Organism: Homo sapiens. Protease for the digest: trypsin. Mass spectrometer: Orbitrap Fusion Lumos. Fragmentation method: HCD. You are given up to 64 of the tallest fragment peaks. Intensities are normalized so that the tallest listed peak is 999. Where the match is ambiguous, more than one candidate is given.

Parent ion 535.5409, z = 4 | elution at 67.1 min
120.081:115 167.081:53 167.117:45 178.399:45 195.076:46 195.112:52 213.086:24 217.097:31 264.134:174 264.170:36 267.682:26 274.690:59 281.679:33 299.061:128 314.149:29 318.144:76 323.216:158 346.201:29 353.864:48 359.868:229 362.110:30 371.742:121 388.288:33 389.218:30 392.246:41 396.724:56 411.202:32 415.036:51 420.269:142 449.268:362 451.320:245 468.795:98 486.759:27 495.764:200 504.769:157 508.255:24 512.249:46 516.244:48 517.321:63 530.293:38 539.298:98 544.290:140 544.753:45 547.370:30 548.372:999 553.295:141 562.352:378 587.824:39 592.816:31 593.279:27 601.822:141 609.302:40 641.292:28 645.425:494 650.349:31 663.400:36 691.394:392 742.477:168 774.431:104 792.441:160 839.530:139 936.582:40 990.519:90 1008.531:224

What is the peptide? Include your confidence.
(tmtpro)-SGIETFS(ph)PPPPPPK(tmtpro) (99%)

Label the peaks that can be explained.
ion	m/z
F immonium	120.081
internal PP-CO	167.117
internal PP	195.112
y2^2	274.690
y3^2	323.216
internal S(ph)PP	362.110
y4^2	371.742
internal PPPP	389.218
b1	392.246
y5^2	420.269
b2	449.268
y1	451.320
y6^2	468.795
y7^2	517.321
y2	548.372
b3	562.352
y3	645.425
a4	663.400
b4	691.394
y4	742.477
b5-H2O	774.431
b5	792.441
y5	839.530
y6	936.582
b7-H3PO4	1008.531

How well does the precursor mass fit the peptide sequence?
Calculation gives m/z 535.5400, hence an error of +1.6 ppm.

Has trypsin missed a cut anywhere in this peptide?
Zero.

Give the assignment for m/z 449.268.
Peak m/z 449.268 -> b2: the first 2 residues (SG), charge 1+.

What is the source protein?
Inactive tyrosine-protein kinase PRAG1 (PRAG1, Q86YV5), residues 706 to 719.